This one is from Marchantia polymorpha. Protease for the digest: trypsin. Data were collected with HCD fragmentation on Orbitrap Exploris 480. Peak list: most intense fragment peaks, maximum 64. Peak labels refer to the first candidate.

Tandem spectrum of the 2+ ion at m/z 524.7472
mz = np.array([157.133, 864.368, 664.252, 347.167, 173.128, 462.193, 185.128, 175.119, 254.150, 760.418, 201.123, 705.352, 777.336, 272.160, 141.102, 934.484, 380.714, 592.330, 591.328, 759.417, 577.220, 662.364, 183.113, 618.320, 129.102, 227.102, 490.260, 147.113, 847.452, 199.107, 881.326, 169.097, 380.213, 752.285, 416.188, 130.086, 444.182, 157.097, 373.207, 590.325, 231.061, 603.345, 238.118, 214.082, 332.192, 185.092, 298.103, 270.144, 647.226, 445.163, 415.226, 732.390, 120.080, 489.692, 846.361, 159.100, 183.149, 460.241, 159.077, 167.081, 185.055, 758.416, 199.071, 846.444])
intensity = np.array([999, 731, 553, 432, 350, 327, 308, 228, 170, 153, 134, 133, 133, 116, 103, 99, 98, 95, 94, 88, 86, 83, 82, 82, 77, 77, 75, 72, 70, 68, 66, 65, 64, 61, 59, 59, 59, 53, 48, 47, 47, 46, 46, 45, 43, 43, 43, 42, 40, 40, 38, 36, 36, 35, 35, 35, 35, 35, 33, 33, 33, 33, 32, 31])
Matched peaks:
157.133,a2
173.128,IS-28 internal
175.119,y1
183.113,IS-18 internal
185.128,b2
201.123,IS internal
231.061,DN(deam) internal
254.150,b3-18
272.160,b3
347.167,y3
444.182,y4-18
445.163,y4-17
462.193,y4
577.220,y5
647.226,y6-17
664.252,y6
777.336,y7
846.361,y8-18
864.368,y8
ID: AISISDN(deam)GDR
Assignment confidence: firm
Elemental formula: C41H69N13O19
Cleavages seen: 7 of 9
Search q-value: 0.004
Protein: MSP domain-containing protein (AXG93_3005s1240, A0A176WLE5)
Location: 148-157
Species: Marchantia polymorpha
Order taken from the database: A1-I2, G8-D9